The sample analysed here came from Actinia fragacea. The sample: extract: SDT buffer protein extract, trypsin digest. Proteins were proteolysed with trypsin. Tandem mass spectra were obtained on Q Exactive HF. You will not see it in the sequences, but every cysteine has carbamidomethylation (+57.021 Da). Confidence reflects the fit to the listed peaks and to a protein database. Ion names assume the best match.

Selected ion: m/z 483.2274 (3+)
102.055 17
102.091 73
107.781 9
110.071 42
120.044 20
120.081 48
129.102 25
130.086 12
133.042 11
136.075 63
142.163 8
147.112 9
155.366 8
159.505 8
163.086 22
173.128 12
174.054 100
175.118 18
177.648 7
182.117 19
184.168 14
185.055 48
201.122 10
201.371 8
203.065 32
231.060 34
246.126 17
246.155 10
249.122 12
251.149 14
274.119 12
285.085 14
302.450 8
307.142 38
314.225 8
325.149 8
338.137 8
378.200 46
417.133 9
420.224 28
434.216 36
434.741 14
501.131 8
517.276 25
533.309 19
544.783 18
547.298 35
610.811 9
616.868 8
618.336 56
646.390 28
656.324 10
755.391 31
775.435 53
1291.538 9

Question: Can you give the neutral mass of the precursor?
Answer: First m/z − 1.00728, then × 3: 1446.660 Da.

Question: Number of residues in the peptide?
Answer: It has 13 residues.

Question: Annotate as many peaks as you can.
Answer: 102.055 [E immonium], 110.071 [H immonium], 136.075 [Y immonium], 175.118 [y1], 203.065 [a2], 231.060 [b2], 246.155 [y2], 378.200 [y7(2+)], 434.216 [y4], 434.741 [y8(2+)], 544.783 [y10(2+)], 547.298 [y5], 618.336 [y6], 755.391 [y7]

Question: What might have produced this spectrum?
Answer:
1) DDEGYLHALGMAR (very strong, 99%)

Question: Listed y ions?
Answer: y1, y2, y4, y5, y6, y7, y8 and y10.

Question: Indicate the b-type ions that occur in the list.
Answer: b2.

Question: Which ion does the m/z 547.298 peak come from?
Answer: At m/z 547.298: y5, corresponding to the last 5 residues (LGMAR), charge 1+.